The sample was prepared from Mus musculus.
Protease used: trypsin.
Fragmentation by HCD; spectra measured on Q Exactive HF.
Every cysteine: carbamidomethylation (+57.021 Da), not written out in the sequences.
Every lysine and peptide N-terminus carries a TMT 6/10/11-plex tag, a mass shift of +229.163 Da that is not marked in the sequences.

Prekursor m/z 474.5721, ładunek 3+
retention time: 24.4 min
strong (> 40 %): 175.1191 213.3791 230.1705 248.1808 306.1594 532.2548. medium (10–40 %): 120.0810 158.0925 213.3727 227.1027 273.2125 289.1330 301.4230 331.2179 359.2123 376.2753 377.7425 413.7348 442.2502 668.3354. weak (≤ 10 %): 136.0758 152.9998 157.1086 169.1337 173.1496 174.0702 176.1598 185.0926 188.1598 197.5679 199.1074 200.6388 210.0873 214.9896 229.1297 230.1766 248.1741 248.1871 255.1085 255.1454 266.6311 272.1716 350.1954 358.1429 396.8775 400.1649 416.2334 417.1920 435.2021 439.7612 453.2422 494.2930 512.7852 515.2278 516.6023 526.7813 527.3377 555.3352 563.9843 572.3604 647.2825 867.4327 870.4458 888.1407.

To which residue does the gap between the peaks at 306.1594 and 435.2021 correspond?
Gap 129.0427: glutamate (E), residue mass 129.0426.

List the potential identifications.
EM[Oxidation]LRDPEMR
Confidence: fairly high, 90%

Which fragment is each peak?
157.1086 y1-H2O+, 158.0925 y1-NH3+, 175.1191 y1+, 199.1074 int(PE-CO), 227.1027 int(PE), 230.1705 whole tag, 266.6311 y4++, 289.1330 y2-NH3+, 306.1594 y2+, 331.2179 a1+, 358.1429 int(PEM), 359.2123 b1+, 417.1920 y3-H2O+, 435.2021 y3+, 442.2502 b2-CH4SO+, 453.2422 prec-CH4SO+++, 515.2278 y4-NH3+, 532.2548 y4+, 555.3352 b3-CH4SO+, 647.2825 y5+

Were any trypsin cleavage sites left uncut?
It contains 1, located after R4.